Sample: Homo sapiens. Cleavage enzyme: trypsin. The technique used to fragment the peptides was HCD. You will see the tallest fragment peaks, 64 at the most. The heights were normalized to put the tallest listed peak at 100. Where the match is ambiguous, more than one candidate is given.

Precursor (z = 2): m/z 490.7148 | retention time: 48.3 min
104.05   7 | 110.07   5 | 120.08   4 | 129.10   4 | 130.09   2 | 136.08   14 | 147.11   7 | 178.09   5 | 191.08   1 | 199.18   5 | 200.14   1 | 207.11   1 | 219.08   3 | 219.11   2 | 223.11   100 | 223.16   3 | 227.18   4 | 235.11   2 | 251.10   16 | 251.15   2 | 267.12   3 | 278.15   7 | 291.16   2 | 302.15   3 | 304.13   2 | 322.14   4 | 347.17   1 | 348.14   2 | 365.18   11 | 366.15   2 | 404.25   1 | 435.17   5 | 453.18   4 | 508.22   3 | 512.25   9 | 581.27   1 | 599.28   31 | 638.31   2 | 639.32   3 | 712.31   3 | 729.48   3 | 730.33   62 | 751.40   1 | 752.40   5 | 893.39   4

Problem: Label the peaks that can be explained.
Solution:
y1 147.11
y2 278.15
y3 365.18
y4 512.25
y5 599.28
y6 730.33
y7 893.39
b2 251.10
y1-H2O 129.10
y1-NH3 130.09
y3-H2O 347.17
y5-H2O 581.27
y6-H2O 712.31
a2 223.11
int MS-CO 191.08
int MS 219.08
int SF 235.11
int SFS-H2O 304.13
int SFS 322.14
int MSF-H2O 348.14
int MSF 366.15
int MSFS 453.18
M immonium 104.05
F immonium 120.08
Y immonium 136.08

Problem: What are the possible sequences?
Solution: SYMSFSMK
Confidence: 99%

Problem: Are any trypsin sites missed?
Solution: There are none.

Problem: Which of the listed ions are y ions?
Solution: y1, y2, y3, y4, y5, y6 and y7.

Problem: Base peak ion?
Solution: The ion observed at m/z 223.11 is a2. It represents the first 2 residues (SY), charge 1+, minus CO.

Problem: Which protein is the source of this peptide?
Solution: Protein FAM3D (FAM3D, Q96BQ1), residues 25 to 32.